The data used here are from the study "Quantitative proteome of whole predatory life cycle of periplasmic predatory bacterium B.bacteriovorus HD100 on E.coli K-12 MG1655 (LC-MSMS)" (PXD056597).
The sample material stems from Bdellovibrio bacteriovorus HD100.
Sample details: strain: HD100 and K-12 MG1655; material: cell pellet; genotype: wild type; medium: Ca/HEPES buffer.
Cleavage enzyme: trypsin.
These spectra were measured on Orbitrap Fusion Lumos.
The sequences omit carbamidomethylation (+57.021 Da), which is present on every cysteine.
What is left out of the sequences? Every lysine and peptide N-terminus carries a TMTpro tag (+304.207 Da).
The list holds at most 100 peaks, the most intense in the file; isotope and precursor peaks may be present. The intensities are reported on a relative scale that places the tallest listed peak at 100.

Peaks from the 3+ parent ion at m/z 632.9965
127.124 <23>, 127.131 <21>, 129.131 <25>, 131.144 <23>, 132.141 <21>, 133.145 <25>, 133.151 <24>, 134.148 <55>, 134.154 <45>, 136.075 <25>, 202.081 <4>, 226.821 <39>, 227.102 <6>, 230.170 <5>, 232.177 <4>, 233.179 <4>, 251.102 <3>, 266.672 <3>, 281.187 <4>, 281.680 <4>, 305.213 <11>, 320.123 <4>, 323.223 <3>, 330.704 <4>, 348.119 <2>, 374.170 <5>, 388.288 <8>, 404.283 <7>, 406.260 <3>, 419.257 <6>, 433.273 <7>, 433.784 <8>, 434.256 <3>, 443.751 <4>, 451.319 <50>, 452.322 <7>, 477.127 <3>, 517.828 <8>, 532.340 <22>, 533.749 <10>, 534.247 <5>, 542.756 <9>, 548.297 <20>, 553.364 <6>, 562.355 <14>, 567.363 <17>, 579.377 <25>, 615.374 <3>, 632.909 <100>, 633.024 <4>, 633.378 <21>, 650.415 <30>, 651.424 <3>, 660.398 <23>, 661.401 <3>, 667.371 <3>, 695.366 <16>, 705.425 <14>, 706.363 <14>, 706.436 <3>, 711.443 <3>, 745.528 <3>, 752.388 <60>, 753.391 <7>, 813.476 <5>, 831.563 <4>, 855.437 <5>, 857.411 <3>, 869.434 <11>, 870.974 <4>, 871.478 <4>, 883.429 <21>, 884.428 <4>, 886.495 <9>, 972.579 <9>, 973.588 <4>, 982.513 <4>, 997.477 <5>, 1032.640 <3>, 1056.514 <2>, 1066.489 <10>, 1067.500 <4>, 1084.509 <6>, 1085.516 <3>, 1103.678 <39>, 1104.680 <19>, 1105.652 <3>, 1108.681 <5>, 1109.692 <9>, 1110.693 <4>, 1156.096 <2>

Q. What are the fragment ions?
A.
451.319 y1
579.377 y2
650.415 y3
813.476 y4
433.273 b1
548.297 b2
695.366 b3
752.388 b4
883.429 b5
997.477 b6
1084.509 b7
562.355 y2-NH3
281.680 y2-NH3++
1066.489 b7-H2O
667.371 a3
855.437 a5
1056.514 a7
202.081 internal NS
251.102 internal SY
320.123 internal DFG
136.075 Y immonium
305.213 whole tag
127.124 tag reporter
127.131 tag reporter
129.131 tag reporter
131.144 tag reporter
132.141 tag reporter
133.145 tag reporter
133.151 tag reporter
134.148 tag reporter
134.154 tag reporter
452.322 y1 isotope
651.424 y3 isotope
753.391 b4 isotope
884.428 b5 isotope
1067.500 b7-H2O isotope
1085.516 b7 isotope

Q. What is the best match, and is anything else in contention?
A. QDFGMNSYAQK, probability 99%